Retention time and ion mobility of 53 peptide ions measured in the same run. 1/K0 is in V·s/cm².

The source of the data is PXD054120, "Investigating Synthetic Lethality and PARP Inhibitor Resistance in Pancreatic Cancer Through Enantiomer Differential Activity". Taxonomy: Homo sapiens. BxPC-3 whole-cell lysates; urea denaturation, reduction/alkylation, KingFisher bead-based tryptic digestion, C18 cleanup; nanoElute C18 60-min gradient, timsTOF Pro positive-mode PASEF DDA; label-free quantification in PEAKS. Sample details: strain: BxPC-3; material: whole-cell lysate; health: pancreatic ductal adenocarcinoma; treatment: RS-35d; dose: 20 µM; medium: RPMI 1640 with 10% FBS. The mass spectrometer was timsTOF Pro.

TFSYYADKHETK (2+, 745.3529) RT 15.0 min; 1/K0 = 1.026
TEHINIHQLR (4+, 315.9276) RT 17.4 min; 1/K0 = 0.687
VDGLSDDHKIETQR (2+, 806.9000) RT 17.0 min; 1/K0 = 1.045
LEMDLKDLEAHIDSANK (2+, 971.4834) RT 38.8 min; 1/K0 = 1.166
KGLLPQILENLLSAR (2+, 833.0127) RT 57.2 min; 1/K0 = 1.098
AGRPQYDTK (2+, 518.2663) RT 10.1 min; 1/K0 = 0.863
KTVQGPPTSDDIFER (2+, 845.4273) RT 26.7 min; 1/K0 = 1.059
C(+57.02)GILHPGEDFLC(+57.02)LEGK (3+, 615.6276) RT 39.9 min; 1/K0 = 0.844
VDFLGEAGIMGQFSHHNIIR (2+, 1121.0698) RT 43.5 min; 1/K0 = 1.344
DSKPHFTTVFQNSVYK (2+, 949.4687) RT 30.4 min; 1/K0 = 1.153
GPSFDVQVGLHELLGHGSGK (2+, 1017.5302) RT 41.2 min; 1/K0 = 1.251
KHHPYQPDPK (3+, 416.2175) RT 7.0 min; 1/K0 = 0.762
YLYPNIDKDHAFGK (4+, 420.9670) RT 28.0 min; 1/K0 = 0.775
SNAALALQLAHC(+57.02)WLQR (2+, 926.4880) RT 45.6 min; 1/K0 = 1.237
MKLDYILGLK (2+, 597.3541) RT 39.6 min; 1/K0 = 0.930
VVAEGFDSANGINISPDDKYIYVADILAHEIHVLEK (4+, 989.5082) RT 56.3 min; 1/K0 = 1.155
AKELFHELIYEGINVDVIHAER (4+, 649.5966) RT 42.6 min; 1/K0 = 0.930
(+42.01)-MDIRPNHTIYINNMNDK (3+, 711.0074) RT 33.6 min; 1/K0 = 0.891
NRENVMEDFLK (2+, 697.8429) RT 33.2 min; 1/K0 = 0.997
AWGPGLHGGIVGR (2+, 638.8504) RT 27.6 min; 1/K0 = 0.934
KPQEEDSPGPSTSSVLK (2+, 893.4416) RT 19.5 min; 1/K0 = 1.089
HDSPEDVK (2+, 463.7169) RT 10.4 min; 1/K0 = 0.847
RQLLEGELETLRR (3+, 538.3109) RT 28.8 min; 1/K0 = 0.847
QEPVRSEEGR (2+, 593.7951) RT 7.5 min; 1/K0 = 0.882
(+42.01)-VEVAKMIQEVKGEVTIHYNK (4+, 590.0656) RT 17.2 min; 1/K0 = 0.866
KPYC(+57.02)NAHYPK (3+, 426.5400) RT 9.4 min; 1/K0 = 0.750
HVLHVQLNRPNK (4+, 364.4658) RT 15.0 min; 1/K0 = 0.709
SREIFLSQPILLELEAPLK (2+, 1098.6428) RT 53.4 min; 1/K0 = 1.268
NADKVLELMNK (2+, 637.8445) RT 28.4 min; 1/K0 = 0.943
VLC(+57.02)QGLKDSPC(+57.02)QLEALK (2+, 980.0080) RT 30.9 min; 1/K0 = 1.211
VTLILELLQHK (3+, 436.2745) RT 45.9 min; 1/K0 = 0.783
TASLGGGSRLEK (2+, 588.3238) RT 14.0 min; 1/K0 = 0.967
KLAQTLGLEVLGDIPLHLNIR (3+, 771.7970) RT 51.8 min; 1/K0 = 1.055
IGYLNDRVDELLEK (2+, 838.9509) RT 38.5 min; 1/K0 = 1.098
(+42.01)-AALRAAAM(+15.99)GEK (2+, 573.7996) RT 19.0 min; 1/K0 = 0.926
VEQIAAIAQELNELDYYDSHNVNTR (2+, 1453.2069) RT 49.2 min; 1/K0 = 1.391
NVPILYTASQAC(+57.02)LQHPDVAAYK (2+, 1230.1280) RT 38.0 min; 1/K0 = 1.340
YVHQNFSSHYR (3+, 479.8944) RT 13.8 min; 1/K0 = 0.782
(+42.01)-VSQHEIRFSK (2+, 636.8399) RT 32.0 min; 1/K0 = 0.962
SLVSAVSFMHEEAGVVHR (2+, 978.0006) RT 36.0 min; 1/K0 = 1.243
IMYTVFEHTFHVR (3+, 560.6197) RT 35.7 min; 1/K0 = 0.853
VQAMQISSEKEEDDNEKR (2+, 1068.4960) RT 16.1 min; 1/K0 = 1.164
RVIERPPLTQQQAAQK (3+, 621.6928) RT 16.7 min; 1/K0 = 0.853
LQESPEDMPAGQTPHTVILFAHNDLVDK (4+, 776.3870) RT 38.6 min; 1/K0 = 1.020
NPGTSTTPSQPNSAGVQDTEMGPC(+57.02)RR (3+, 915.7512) RT 21.5 min; 1/K0 = 0.960
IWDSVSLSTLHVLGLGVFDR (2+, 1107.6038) RT 56.9 min; 1/K0 = 1.321
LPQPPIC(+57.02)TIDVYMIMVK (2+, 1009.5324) RT 56.0 min; 1/K0 = 1.249
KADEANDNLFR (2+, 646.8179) RT 19.3 min; 1/K0 = 0.937
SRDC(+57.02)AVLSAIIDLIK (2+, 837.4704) RT 55.9 min; 1/K0 = 1.103
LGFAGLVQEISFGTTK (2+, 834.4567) RT 52.9 min; 1/K0 = 1.083
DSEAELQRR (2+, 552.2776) RT 12.7 min; 1/K0 = 0.868
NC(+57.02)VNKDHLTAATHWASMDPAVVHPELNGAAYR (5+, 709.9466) RT 33.6 min; 1/K0 = 1.014
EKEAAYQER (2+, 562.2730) RT 10.4 min; 1/K0 = 0.868